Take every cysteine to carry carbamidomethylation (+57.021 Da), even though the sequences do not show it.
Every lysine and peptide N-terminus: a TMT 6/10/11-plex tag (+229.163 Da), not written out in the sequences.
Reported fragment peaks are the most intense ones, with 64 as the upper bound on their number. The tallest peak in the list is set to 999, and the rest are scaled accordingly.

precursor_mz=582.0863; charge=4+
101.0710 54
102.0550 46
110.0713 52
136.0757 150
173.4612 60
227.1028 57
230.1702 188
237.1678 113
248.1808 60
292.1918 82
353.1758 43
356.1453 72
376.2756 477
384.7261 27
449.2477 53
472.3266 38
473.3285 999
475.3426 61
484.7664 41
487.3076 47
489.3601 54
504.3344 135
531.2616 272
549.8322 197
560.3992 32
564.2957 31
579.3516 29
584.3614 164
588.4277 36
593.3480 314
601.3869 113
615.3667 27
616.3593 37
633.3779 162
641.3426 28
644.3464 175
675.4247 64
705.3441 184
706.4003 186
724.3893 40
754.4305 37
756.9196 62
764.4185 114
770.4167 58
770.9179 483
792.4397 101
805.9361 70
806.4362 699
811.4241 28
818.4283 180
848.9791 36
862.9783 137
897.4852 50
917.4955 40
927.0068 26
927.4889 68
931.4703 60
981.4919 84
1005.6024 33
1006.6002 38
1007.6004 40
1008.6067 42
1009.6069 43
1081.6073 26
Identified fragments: 376.2756 is y1 +K; 473.3285 is y2 +P; 237.1678 is y2^2; 601.3869 is y3 +Q; 531.2616 is b3 +EGD; 644.3464 is b4 +I; 549.8322 is b6^2 +PK; 593.3480 is b7^2 +S; 706.4003 is b9^2 +PE; 770.9179 is b10^2 +E; 806.4362 is b11^2 +A; 862.9783 is b12^2 +I; 927.0068 is b13^2 +Q; 584.3614 is y3-NH3; 227.1028 is PE internal; 356.1453 is PEE internal; 897.4852 is PKSPEE internal; 101.0710 is immonium Q; 102.0550 is immonium E; 230.1702 is tag ion
Best match: EGDIPKSPEEAIQPK, probability 99%
PTMs: only the fixed ones
Chemical formula: C95[13C]12H176N21[15N]3O32
Calculated mass: 2324.3196 Da
Precursor error: -1.5 ppm
Matched intensity: 64%
Backbone bonds with an ion: 10 of 14
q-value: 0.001
Protein match: Thioredoxin domain-containing protein 2 (TXNDC2, Q86VQ3)
Protein positions: 311-325
Taxon: Homo sapiens
Precursor neutral mass: 2324.316 Da
Order not shown by the fragments: E1-D3, P5-K6, P8-E9

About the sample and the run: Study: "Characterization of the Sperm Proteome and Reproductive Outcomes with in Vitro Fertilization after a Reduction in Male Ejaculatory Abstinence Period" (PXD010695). Organism(s): Homo sapiens. Experimental condition: material: sperm from semen; clinical group: normal. Enzymatic digestion was performed using trypsin. Instrument and fragmentation method: Orbitrap Fusion, HCD.